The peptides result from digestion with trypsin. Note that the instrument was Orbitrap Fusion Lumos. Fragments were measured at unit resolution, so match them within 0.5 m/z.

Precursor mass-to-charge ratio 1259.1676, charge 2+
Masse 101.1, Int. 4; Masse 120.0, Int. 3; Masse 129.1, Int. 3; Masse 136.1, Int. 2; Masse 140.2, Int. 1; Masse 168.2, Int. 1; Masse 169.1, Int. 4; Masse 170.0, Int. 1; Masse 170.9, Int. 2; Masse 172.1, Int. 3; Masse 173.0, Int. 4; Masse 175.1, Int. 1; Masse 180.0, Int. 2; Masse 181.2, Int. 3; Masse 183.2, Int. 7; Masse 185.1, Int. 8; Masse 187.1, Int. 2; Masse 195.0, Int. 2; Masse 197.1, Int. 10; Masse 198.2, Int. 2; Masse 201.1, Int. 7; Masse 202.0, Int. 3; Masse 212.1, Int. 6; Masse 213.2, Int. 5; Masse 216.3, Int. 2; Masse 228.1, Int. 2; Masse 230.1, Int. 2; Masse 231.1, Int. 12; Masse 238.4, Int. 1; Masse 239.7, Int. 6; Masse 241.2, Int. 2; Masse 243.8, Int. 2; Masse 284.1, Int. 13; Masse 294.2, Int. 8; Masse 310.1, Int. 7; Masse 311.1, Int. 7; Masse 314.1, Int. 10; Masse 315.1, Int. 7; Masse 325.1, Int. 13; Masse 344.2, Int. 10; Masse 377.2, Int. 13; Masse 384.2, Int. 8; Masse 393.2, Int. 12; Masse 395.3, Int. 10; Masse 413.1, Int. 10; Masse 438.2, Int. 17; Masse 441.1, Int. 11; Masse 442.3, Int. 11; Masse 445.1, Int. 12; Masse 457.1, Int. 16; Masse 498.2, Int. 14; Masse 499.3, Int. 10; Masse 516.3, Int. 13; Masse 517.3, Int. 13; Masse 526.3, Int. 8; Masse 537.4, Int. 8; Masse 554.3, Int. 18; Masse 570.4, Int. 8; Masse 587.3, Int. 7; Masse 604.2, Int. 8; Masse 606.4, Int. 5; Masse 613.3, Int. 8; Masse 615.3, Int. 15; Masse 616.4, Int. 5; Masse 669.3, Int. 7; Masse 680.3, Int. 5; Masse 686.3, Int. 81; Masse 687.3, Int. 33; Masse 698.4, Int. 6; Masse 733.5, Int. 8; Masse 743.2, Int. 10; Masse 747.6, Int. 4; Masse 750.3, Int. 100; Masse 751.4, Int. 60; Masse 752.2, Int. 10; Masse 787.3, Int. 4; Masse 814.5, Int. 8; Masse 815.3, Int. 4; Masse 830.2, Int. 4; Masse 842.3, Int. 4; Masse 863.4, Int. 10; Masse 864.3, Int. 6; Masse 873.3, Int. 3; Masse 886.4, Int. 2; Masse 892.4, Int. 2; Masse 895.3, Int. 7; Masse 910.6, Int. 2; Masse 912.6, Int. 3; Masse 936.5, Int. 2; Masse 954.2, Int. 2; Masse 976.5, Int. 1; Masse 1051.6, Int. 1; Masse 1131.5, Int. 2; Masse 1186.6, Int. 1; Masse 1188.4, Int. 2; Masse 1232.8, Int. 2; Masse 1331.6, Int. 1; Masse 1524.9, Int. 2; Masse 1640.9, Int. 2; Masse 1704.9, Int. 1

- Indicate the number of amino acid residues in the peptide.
  The peptide has 23 residues.

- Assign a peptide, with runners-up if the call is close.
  {"VTTELAQADSSQVPNLIPVLM(ox)FK": "very high"}

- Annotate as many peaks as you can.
  y2 294.2 | y3 441.1 | y4 554.3 | y6 750.3 | y7 863.4 | y8 976.5 | b2 201.1 | b6 615.3 | b7 743.2 | b8 814.5 | y1-H2O 129.1 | b3-H2O 284.1 | b4-H2O 413.1 | b5-H2O 526.3 | a2 173.0 | a5 516.3 | a6 587.3 | imm F 120.0 | b6 iso1 616.4 | y6 iso1 751.4 | b8 iso1 815.3 | y7 iso1 864.3

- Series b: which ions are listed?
  b2, b6, b7 and b8.

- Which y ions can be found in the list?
  y2, y3, y4, y6, y7 and y8.